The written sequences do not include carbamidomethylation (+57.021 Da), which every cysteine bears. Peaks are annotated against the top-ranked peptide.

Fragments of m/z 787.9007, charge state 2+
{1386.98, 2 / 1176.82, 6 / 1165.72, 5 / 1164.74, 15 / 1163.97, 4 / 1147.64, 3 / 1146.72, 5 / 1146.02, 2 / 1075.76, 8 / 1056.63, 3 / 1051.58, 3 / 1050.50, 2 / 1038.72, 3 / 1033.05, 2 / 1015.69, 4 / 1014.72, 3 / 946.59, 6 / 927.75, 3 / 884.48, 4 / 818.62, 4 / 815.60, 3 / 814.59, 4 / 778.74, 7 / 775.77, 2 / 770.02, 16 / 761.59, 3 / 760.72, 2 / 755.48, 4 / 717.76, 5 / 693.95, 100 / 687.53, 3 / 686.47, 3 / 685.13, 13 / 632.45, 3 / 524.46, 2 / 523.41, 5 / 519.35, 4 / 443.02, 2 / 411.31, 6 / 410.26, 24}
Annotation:
519.35: y4
632.45: y5 +I
818.62: y6 +W
946.59: y7 +Q
1075.76: y8 +E
1176.82: y9 +T
1386.98: y11 +PL
693.95: y11++
1056.63: b9
685.13: y11-H2O++
1038.72: b9-H2O
Ranking: {"STPLTEQWINSYK(+8)": "firm"}
Modifications: a heavy SILAC label on K13 | Monoisotopic mass: 1573.7868 Da | Error: +0.0 ppm | Share of listed intensity explained: 51% | Bonds covered: 7 of 12 | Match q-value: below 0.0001 | Organism: Staphylococcus aureus

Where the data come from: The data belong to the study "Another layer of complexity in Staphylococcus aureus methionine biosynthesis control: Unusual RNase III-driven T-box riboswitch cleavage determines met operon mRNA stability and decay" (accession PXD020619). Taxonomy: Staphylococcus aureus subsp. aureus str. Newman. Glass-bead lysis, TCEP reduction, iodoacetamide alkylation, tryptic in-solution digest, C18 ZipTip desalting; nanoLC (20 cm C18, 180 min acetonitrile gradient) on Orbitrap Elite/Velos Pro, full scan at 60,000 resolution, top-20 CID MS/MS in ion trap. Experimental condition: strain: Newman; material: cells; medium: chemically defined medium without methionine; treatment: methionine addition after methionine deprivation; dose: 10 mM methionine. Peptides were produced with trypsin as the protease. MS2 resolution: low (0.5 m/z tolerance).